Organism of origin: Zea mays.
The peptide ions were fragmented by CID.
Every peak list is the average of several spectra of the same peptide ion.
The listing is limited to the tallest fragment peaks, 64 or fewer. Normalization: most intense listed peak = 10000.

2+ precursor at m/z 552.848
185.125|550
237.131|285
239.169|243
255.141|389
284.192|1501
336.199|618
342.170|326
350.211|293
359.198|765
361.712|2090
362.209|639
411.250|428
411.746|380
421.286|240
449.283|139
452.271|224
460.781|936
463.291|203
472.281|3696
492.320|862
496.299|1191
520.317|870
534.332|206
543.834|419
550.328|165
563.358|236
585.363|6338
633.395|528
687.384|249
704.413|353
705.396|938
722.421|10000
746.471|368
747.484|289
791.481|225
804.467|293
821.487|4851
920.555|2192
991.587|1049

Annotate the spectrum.
- 359.20: y3 +SPR
- 472.28: y4 +L
- 585.36: y5 +L
- 722.42: y6 +H
- 361.71: y6^2
- 821.49: y7 +V
- 411.25: y7^2
- 920.56: y8 +V
- 460.78: y8^2
- 991.59: y9 +A
- 496.30: y9^2
- 185.13: b2 +IA
- 284.19: b3 +V
- 520.32: b5 +VH
- 633.40: b6 +L
- 255.14: y2-NH3
- 342.17: y3-NH3
- 704.41: y6-H2O
- 705.40: y6-NH3
- 804.47: y7-NH3
- 452.27: y8-NH3^2
- 492.32: a5
- 543.83: prec-H2O^2
- 237.13: internal VH
- 336.20: internal VVH
- 350.21: internal VHL
- 449.28: internal VVHL
- 463.29: internal VHLL
- 362.21: y6^2+i
- 411.75: y7^2+i

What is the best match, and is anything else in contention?
* IAVVHLLSPR - secure, 99%